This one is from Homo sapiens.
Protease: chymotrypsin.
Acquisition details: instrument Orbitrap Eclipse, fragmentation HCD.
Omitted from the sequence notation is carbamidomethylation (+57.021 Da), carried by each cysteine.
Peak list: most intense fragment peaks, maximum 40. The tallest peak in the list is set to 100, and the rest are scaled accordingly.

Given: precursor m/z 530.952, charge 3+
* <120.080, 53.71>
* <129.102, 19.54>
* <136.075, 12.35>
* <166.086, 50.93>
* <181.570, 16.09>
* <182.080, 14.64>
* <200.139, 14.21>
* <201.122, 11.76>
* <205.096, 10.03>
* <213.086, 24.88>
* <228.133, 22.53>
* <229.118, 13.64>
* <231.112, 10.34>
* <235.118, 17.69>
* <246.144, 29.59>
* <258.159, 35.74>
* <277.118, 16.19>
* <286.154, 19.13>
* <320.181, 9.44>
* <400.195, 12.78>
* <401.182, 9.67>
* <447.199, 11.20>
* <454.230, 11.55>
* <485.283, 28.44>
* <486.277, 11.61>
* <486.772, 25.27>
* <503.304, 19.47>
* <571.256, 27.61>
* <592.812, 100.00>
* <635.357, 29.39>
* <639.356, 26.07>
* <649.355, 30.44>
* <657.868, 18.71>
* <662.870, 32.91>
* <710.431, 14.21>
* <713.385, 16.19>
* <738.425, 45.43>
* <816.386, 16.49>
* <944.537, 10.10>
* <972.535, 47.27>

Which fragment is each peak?
y1 +F	166.09
b4	485.28
b6 +PG	639.36
b6 2+	320.18
b7 +V	738.43
b9 +PH	972.54
b9 2+	486.77
b11 2+ +PD	592.81
b12 2+ +I	649.36
b13 2+ +Q	713.39
y2-NH3	277.12
a7	710.43
a9	944.54
internal-DI-CO	201.12
internal-PD	213.09
internal-DI	229.12
internal-PH	235.12
internal-PHPD	447.20
internal-PDIQ	454.23
imm(F)	120.08

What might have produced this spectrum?
IRSQPGVPHPDIQF
Confidence in the match: 99%

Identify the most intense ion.
m/z 592.812, ion b11 2+, the first 11 residues (IRSQPGVPHPD), charge 2+.